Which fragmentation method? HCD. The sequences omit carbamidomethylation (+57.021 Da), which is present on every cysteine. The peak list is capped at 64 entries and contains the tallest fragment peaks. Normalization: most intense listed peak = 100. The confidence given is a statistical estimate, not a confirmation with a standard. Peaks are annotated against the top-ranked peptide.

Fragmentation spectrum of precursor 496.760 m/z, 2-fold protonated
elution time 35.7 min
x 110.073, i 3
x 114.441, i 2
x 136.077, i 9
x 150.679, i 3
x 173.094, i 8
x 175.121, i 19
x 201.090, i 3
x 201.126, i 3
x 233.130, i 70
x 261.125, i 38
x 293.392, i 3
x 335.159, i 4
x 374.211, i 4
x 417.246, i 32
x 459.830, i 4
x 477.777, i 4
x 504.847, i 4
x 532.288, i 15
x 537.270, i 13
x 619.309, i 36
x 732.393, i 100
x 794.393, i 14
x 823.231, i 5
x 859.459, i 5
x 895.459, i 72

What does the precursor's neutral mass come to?
991.505 Da, found by subtracting 1.00728 from the m/z and multiplying the difference by 2.

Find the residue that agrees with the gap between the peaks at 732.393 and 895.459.
The difference is 163.066, which corresponds to tyrosine (Y), residue mass 163.063.

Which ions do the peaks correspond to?
175.12 y1, 417.25 y3, 619.31 y5, 732.39 y6, 895.46 y7, 261.13 b2, 374.21 b3, 233.13 a2, 201.13 int(LS), 136.08 immonium Y

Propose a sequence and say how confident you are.
PYLSDLER
Confidence in the match: 0.99
Runners-up: none close

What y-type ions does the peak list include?
y1, y3, y5, y6 and y7.

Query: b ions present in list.
b2 and b3.

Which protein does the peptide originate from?
Zinc finger protein 524 (ZNF524, Q96C55), residues 124 to 131.

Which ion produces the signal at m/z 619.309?
The m/z 619.309 peak is y5, meaning the last 5 residues (SDLER), charge 1+.